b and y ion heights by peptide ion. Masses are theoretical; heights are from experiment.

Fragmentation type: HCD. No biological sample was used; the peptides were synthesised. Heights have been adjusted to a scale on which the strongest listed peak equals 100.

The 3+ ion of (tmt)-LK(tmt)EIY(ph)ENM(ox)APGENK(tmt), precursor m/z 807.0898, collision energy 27
343.254 [2] "b1"
350.760 [3] "b2²⁺"
376.276 [5] "y1"
387.221 [30] "y5²⁺"
415.281 [5] "b3²⁺"
422.740 [5] "y6²⁺"
471.823 [5] "b4²⁺"
490.319 [8] "y2"
496.258 [2] "y7²⁺"
553.279 [1] "y8²⁺"
593.338 [3] "b5²⁺"
619.361 [2] "y3"
657.859 [9] "b6²⁺"
676.383 [5] "y4"
714.881 [15] "b7²⁺"
773.435 [81] "y5"
788.398 [42] "b8²⁺"
823.917 [100] "b9²⁺"
844.473 [13] "y6"
872.443 [3] "b10²⁺"
965.475 [4] "b12²⁺"
991.508 [3] "y7"
1022.497 [1] "b13²⁺"
1039.007 [2] "y13²⁺"
1105.551 [2] "y8"
1314.711 [1] "b6"
1428.754 [2] "b7"
1575.789 [1] "b8"
1646.827 [3] "b9"

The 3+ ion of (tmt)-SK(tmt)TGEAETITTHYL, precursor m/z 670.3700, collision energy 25
295.165 [28] "y2"
432.224 [26] "y3"
481.290 [14] "b5²⁺"
533.272 [12] "y4"
581.329 [16] "b7²⁺"
631.853 [30] "b8²⁺"
688.395 [44] "b9²⁺"
738.919 [60] "b10²⁺"
789.443 [100] "b11²⁺"
857.972 [30] "b12²⁺"

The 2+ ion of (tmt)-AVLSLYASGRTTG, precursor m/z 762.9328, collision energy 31
177.087 [7] "y2"
278.135 [8] "y3"
301.207 [90] "b1"
400.276 [100] "b2"
491.257 [13] "y5"
513.360 [63] "b3"
578.289 [15] "y6"
600.392 [47] "b4"
624.369 [66] "b10²⁺"
649.326 [22] "y7"
674.893 [18] "b11²⁺"
713.476 [57] "b5"
725.417 [45] "b12²⁺"
812.390 [37] "y8"
876.539 [44] "b6"
925.474 [24] "y9"
947.576 [26] "b7"
1012.506 [61] "y10"
1034.608 [17] "b8"
1091.630 [8] "b9"
1125.590 [67] "y11"
1224.658 [42] "y12"

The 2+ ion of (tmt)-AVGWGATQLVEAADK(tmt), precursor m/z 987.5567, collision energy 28
301.207 [47] "b1"
376.276 [100] "y1"
400.276 [44] "b2"
457.297 [34] "b3"
491.303 [21] "y2"
562.340 [25] "y3"
633.377 [37] "y4"
643.377 [31] "b4"
700.398 [24] "b5"
762.419 [37] "y5"
771.435 [26] "b6"
837.457 [2] "y14²⁺"
861.488 [28] "y6"
872.483 [17] "b7"
974.572 [20] "y7"
1000.541 [28] "b8"
1102.631 [13] "y8"
1113.625 [28] "b9"
1203.678 [19] "y9"
1212.694 [26] "b10"
1274.715 [11] "y10"
1331.737 [33] "y11"
1341.736 [23] "b11"
1412.774 [11] "b12"
1483.811 [8] "b13"
1517.816 [9] "y12"
1574.838 [26] "y13"
1598.838 [25] "b14"
1673.906 [10] "y14"

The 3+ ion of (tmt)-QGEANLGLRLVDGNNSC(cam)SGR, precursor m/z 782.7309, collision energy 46
175.119 [62] "y1"
232.140 [12] "y2"
319.172 [17] "y3"
358.229 [38] "b1"
415.250 [28] "b2"
479.203 [11] "y4"
544.293 [66] "b3"
566.235 [17] "y5"
584.835 [22] "b9²⁺"
615.330 [44] "b4"
680.278 [14] "y6"
729.373 [100] "b5"
748.425 [26] "b12²⁺"
833.957 [11] "b14²⁺"
842.457 [18] "b6"
851.342 [92] "y8"
899.478 [33] "b7"
966.369 [18] "y9"
1012.562 [9] "b8"
1065.438 [11] "y10"
1178.522 [10] "y11"

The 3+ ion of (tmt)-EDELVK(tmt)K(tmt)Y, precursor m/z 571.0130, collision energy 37
359.213 [30] "b1"
448.802 [15] "y3²⁺"
474.240 [100] "b2"
498.336 [27] "y4²⁺"
539.339 [42] "y2"
554.878 [37] "y5²⁺"
586.850 [31] "b6²⁺"
603.282 [64] "b3"
619.400 [78] "y6²⁺"
676.913 [54] "y7²⁺"
716.366 [65] "b4"
815.435 [56] "b5"
896.597 [23] "y3"
995.665 [11] "y4"

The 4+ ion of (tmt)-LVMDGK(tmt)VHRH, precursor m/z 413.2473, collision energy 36
156.077 [31] "y1"
156.593 [1] "y2²⁺"
225.122 [10] "y3²⁺"
274.656 [3] "y4²⁺"
302.526 [1] "y5³⁺"
312.178 [22] "y2"
321.533 [8] "y6³⁺"
343.254 [100] "b1"
442.323 [91] "b2"
449.237 [22] "y3"
453.285 [4] "y5²⁺"
481.796 [26] "y6²⁺"
498.971 [2] "b9³⁺"
539.309 [29] "y7²⁺"
548.305 [8] "y4"
551.838 [17] "b6²⁺"
573.363 [10] "b3"
601.373 [5] "b7²⁺"
604.830 [9] "y8²⁺"
654.364 [3] "y9²⁺"
669.902 [2] "b8²⁺"
688.390 [12] "b4"
745.412 [1] "b5"

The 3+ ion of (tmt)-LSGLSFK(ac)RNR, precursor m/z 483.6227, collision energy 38
175.119 [28] "y1"
223.135 [1] "y3²⁺"
289.162 [16] "y2"
308.188 [3] "y4²⁺"
343.254 [13] "b1"
381.722 [5] "y5²⁺"
425.238 [5] "y6²⁺"
430.286 [12] "b2"
445.263 [1] "y3"
481.780 [2] "y7²⁺"
487.308 [100] "b3"
510.291 [7] "y8²⁺"
553.807 [25] "y9²⁺"
580.853 [10] "b8²⁺"
600.392 [40] "b4"
615.369 [3] "y4"
637.875 [23] "b9²⁺"
687.424 [23] "b5"
762.437 [1] "y5"
849.469 [1] "y6"

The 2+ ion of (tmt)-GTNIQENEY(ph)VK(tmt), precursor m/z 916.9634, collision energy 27
287.192 [14] "b1"
376.276 [100] "y1"
388.239 [21] "b2"
475.344 [26] "y2"
502.282 [20] "b3"
615.366 [39] "b4"
718.374 [27] "y3"
743.425 [34] "b5"
847.416 [7] "y4"
872.468 [46] "b6"
961.459 [44] "y5"
986.510 [18] "b7"
1090.502 [15] "y6"
1115.553 [23] "b8"
1218.561 [9] "y7"
1358.583 [19] "b9"
1445.688 [9] "y9"
1457.651 [35] "b10"

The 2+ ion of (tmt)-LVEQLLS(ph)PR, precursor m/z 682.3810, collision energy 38
175.119 [21] "y1"
272.172 [100] "y2"
343.254 [31] "b1"
442.323 [18] "b2"
571.365 [23] "b3"
699.424 [36] "b4"
812.508 [28] "b5"
925.592 [7] "b6"

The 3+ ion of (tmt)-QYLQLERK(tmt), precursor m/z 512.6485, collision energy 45
266.692 [10] "y2²⁺"
358.229 [93] "b1"
376.276 [47] "y1"
387.755 [2] "y4²⁺"
451.785 [2] "y5²⁺"
508.327 [3] "y6²⁺"
521.292 [100] "b2"
532.377 [3] "y2"
580.835 [1] "b7²⁺"
634.376 [44] "b3"
661.419 [2] "y3"
762.435 [30] "b4"
774.503 [3] "y4"
875.519 [5] "b5"
902.562 [4] "y5"
1004.561 [9] "b6"
1015.646 [5] "y6"
1178.709 [6] "y7"